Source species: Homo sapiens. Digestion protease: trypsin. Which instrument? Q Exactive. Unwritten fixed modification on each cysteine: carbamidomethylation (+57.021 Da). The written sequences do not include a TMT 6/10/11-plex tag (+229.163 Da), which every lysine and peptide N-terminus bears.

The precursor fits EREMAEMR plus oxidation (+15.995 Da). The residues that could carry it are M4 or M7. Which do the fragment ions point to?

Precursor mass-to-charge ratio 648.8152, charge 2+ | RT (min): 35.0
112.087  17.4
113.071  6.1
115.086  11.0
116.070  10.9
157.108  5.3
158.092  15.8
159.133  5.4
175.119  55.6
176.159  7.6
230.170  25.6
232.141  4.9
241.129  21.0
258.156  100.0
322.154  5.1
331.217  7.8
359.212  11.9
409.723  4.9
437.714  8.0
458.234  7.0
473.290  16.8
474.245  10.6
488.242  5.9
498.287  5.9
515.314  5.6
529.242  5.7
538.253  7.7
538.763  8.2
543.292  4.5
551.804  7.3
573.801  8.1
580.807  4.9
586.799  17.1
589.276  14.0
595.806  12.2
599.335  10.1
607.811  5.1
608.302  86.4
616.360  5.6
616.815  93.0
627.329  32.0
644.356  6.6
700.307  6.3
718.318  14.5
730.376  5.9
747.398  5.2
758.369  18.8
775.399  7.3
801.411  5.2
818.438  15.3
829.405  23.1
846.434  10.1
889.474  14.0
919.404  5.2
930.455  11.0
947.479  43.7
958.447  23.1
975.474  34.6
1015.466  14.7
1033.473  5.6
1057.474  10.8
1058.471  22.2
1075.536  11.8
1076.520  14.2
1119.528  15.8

It is on M7, making the peptide EREMAEM[Oxidation]R. b4 at 775.399, b5 at 846.434 and b6 at 975.474: consistent with M7, not with M4.

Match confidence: 0.99
Fragment ions: [(112.087, "imm. R-17"), (157.108, "y1-18"), (158.092, "y1-17"), (175.119, "y1"), (230.170, "whole tag"), (258.156, "y2-64"), (322.154, "y2"), (331.217, "a1"), (359.212, "b1"), (458.234, "y4-64"), (488.242, "b6(2+)"), (498.287, "b2-17"), (515.314, "b2"), (589.276, "y5-64"), (616.360, "a3"), (616.815, "precursor-64(2+)"), (627.329, "b3-17"), (644.356, "b3"), (718.318, "y6-64"), (747.398, "a4"), (758.369, "b4-17"), (775.399, "b4"), (818.438, "a5"), (829.405, "b5-17"), (846.434, "b5"), (947.479, "a6"), (958.447, "b6-17"), (975.474, "b6")]